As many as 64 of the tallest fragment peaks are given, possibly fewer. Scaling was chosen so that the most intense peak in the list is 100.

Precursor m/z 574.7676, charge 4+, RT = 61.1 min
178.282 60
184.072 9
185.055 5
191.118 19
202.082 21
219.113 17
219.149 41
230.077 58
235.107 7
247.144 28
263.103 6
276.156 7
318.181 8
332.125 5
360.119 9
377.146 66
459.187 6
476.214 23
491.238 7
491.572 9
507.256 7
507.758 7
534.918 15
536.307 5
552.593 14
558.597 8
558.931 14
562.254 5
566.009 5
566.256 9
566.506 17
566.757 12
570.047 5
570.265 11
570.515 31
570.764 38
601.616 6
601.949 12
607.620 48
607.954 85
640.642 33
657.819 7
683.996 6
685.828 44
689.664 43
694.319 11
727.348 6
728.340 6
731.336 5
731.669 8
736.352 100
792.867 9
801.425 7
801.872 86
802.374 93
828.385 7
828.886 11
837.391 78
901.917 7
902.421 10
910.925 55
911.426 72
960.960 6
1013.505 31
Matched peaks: y2 +EK = 276.156, y4 +FL = 536.307, y6 +HQ = 801.425, y8 +PD = 1013.505, y8^2+ = 507.256, y11^2+ +GYH = 685.828, y12^2+ +T = 736.352, y12^3+ = 491.238, y13^2+ +M = 801.872, y13^3+ = 534.918, y14^2+ +A = 837.391, y14^3+ = 558.597, y15^2+ +F = 910.925, y15^3+ = 607.620, y16^3+ +V = 640.642, y17^3+ +F = 689.664, b2 +ND = 230.077, b3 +F = 377.146, b4 +V = 476.214, b6 +FA = 694.319, y12-H2O^2+ = 727.348, y13-H2O^2+ = 792.867, y14-H2O^2+ = 828.385, y14-NH3^2+ = 828.886, y15-H2O^2+ = 901.917, b3-NH3 = 360.119, b4-NH3 = 459.187, a2 = 202.082, prec-H2O^4+ = 570.265, prec-NH3^4+ = 570.515, int(FA-CO) = 191.118, int(FA) = 219.113, int(FV-CO) = 219.149, int(DF-CO) = 235.107, int(FV) = 247.144, int(DF) = 263.103, int(VFA) = 318.181, y12^3+ M+1 = 491.572, y8^2+ M+1 = 507.758, y14^3+ M+1 = 558.931, prec-NH3^4+ M+1 = 570.764, y15^3+ M+1 = 607.954, y13^2+ M+1 = 802.374, y15-H2O^2+ M+1 = 902.421, y15^2+ M+1 = 911.426
Best candidate: NDFVFAMTGYHPDHQFLEK (99%)
Chemical formula: C106H146N26O30S; Theoretical neutral mass: 2295.0419 Da; Matched intensity: 87%; Bonds covered: 11 of 18; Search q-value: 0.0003; From protein: Bacilliredoxin reductase Bdr (bdr, P50736); Neutral mass: 2295.041 Da

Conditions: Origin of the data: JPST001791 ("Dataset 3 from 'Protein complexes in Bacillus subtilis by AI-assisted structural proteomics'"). Biological source: Bacillus subtilis subsp. subtilis str. 168. Conditions of this sample: strain: 168; material: cells, soluble proteome; treatment: in-cell crosslinking with DSSO; extract: crosslinked peptides enriched by cation exchange and size exclusion chromatography. Digestion: trypsin. Measurements were performed with Orbitrap Fusion Lumos as the instrument.